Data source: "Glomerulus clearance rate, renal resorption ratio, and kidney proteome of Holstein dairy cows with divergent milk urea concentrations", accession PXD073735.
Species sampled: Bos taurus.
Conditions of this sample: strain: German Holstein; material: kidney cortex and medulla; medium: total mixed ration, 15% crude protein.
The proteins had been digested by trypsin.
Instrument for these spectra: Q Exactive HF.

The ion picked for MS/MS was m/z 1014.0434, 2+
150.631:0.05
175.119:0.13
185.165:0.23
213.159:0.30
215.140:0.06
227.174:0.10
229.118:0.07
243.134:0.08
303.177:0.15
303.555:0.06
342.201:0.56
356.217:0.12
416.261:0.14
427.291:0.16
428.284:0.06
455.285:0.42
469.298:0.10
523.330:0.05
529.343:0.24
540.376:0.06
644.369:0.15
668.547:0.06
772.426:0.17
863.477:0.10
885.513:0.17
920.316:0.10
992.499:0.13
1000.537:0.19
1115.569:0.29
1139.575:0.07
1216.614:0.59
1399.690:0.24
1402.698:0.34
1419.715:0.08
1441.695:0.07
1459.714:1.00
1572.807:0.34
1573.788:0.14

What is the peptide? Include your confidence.
LVELLGWTDDIQDLIQR
Conf.: almost certain
Competing matches: -

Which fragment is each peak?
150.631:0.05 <?>
175.119:0.13 <y1>
185.165:0.23 <a2>
213.159:0.30 <b2>
215.140:0.06 <internal-EL-28>
227.174:0.10 <internal-LL>
229.118:0.07 <internal-VE>
243.134:0.08 <internal-EL>
303.177:0.15 <y2>
303.555:0.06 <?>
342.201:0.56 <b3>
356.217:0.12 <internal-ELL>
416.261:0.14 <y3>
427.291:0.16 <a4>
428.284:0.06 <?>
455.285:0.42 <b4>
469.298:0.10 <?>
523.330:0.05 <?>
529.343:0.24 <y4>
540.376:0.06 <?>
644.369:0.15 <y5>
668.547:0.06 <?>
772.426:0.17 <y6>
863.477:0.10 <?>
885.513:0.17 <y7>
920.316:0.10 <?>
992.499:0.13 <?>
1000.537:0.19 <y8>
1115.569:0.29 <y9>
1139.575:0.07 <?>
1216.614:0.59 <y10>
1399.690:0.24 <?>
1402.698:0.34 <y11>
1419.715:0.08 <?>
1441.695:0.07 <y12-18>
1459.714:1.00 <y12>
1572.807:0.34 <y13>
1573.788:0.14 <?>

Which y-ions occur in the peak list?
y1, y2, y3, y4, y5, y6, y7, y8, y9, y10, y11, y12 and y13.

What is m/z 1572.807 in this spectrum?
It is y13 at m/z 1572.807: the last 13 residues (LGWTDDIQDLIQR), charge 1+.

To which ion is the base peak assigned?
You are looking at y12 at m/z 1459.714, which corresponds to the last 12 residues (GWTDDIQDLIQR), charge 1+.

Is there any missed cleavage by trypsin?
Count: 0.